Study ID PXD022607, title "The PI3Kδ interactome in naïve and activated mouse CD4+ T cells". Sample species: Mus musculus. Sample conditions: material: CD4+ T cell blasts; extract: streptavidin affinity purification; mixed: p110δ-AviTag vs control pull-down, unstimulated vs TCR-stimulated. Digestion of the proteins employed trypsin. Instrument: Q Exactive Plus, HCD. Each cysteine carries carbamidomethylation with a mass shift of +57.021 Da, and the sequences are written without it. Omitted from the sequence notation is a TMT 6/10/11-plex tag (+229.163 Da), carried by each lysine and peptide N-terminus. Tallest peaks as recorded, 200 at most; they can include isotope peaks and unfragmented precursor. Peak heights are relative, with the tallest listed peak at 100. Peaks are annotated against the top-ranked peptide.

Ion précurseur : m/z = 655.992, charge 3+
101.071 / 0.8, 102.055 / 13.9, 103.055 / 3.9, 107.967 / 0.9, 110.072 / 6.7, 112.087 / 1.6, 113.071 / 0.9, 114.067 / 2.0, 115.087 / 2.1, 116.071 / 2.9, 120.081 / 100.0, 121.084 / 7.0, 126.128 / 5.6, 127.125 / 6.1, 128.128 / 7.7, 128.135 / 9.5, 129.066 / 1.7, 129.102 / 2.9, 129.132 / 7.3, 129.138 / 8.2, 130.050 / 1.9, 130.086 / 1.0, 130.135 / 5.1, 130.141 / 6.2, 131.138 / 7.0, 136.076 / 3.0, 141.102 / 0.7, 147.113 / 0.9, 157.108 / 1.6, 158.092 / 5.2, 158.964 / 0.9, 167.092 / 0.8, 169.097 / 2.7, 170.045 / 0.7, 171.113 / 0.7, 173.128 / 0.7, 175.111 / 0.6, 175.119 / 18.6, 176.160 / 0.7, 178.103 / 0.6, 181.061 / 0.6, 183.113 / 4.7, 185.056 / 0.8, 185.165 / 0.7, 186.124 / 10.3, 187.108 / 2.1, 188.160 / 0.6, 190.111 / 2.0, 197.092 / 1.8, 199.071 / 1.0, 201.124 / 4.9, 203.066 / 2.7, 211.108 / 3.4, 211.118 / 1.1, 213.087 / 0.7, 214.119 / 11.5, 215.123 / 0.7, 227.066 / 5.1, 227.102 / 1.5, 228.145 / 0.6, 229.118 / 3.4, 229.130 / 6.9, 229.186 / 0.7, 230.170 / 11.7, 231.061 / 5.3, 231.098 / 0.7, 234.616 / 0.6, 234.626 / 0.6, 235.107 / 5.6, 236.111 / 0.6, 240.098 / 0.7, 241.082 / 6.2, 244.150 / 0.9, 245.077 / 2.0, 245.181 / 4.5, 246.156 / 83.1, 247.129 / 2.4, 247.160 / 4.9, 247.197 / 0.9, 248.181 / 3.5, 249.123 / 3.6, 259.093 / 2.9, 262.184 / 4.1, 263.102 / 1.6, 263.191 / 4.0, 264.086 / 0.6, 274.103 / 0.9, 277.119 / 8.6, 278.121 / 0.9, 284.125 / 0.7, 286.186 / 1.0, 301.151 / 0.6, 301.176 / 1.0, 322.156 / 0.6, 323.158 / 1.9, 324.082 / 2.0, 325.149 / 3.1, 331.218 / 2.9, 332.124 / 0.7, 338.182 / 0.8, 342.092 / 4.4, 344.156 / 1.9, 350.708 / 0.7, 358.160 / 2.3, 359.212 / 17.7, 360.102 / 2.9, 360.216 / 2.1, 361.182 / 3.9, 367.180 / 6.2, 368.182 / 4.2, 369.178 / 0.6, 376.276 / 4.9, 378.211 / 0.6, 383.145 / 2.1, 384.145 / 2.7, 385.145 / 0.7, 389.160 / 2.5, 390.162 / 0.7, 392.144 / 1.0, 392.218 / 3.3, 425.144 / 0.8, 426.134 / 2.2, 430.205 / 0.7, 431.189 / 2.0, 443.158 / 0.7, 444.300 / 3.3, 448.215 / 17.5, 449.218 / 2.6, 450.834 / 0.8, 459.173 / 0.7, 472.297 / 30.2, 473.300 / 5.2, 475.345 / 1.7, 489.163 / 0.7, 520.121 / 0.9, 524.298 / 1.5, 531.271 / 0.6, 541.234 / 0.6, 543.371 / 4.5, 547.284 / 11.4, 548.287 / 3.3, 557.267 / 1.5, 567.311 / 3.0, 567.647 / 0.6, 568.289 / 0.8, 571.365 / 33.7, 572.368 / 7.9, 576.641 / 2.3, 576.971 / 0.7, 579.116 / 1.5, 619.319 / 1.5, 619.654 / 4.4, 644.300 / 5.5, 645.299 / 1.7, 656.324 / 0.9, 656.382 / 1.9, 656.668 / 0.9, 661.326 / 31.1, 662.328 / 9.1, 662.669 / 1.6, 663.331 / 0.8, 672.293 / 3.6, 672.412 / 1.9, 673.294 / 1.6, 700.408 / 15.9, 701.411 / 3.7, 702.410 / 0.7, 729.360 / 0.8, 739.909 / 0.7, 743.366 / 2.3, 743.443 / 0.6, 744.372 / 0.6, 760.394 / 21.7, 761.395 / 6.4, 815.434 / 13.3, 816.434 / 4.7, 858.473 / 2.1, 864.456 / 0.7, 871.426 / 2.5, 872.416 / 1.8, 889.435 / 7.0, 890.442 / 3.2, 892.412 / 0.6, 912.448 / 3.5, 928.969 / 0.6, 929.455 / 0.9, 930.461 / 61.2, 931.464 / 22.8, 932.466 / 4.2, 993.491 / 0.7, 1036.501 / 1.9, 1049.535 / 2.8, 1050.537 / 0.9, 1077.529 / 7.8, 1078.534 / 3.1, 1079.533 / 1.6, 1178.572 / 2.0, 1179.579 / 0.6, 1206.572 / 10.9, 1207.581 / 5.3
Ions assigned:
175.12	y1
246.16	y2
361.18	y3
448.22	y4
547.28	y5
661.33	y6
760.39	y7
889.44	y8
1036.50	y9
359.21	b1
472.30	b2
571.37	b3
700.41	b4
815.43	b5
930.46	b6
1077.53	b7
1206.57	b8
157.11	y1-H2O
158.09	y1-NH3
228.15	y2-H2O
229.13	y2-NH3
344.16	y3-NH3
430.21	y4-H2O
431.19	y4-NH3
644.30	y6-NH3
743.37	y7-NH3
871.43	y8-H2O
872.42	y8-NH3
912.45	b6-H2O
331.22	a1
444.30	a2
543.37	a3
672.41	a4
1049.54	a7
1178.57	a8
169.10	internal VS-H2O
185.06	internal SD-H2O
186.12	internal VN-CO
187.11	internal VS
201.12	internal VE-CO
203.07	internal SD
211.11	internal VE-H2O
214.12	internal VN
227.07	internal ED-H2O
229.12	internal VE
231.06	internal DD
235.11	internal DF-CO
245.08	internal ED
249.12	internal FE-CO
263.10	internal DF
274.10	internal SDA
277.12	internal FE
301.15	internal NVS
342.09	internal EDD-H2O
360.10	internal EDD
392.14	internal DFE
459.17	internal VEDD
102.06	imm(E)
112.09	imm(R-NH3)
120.08	imm(F)
230.17	tag ion
126.13	reporter ion
127.13	reporter ion
128.13	reporter ion
128.14	reporter ion
129.13	reporter ion
129.14	reporter ion
130.14	reporter ion
130.14	reporter ion
131.14	reporter ion
121.08	imm(F) iso1
215.12	internal VN iso1
236.11	internal DF-CO iso1
247.16	y2 iso1
278.12	internal FE iso1
360.22	b1 iso1
449.22	y4 iso1
473.30	b2 iso1
548.29	y5 iso1
572.37	b3 iso1
645.30	y6-NH3 iso1
662.33	y6 iso1
663.33	y6 iso2
701.41	b4 iso1
702.41	b4 iso2
744.37	y7-NH3 iso1
761.40	y7 iso1
816.43	b5 iso1
890.44	y8 iso1
931.46	b6 iso1
932.47	b6 iso2
1050.54	a7 iso1
1078.53	b7 iso1
1079.53	b7 iso2
1179.58	a8 iso1
1207.58	b8 iso1
Call: ELVEDDFEVNVSDAR
Estimated probability: 99%
Theoretical neutral mass: 1964.9530 Da; Intensity explained: 82%; Bond coverage: 14 of 14; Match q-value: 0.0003; Source protein: ESF1 homolog (Esf1, Q3V1V3); Location: 741-755; Species: Mus musculus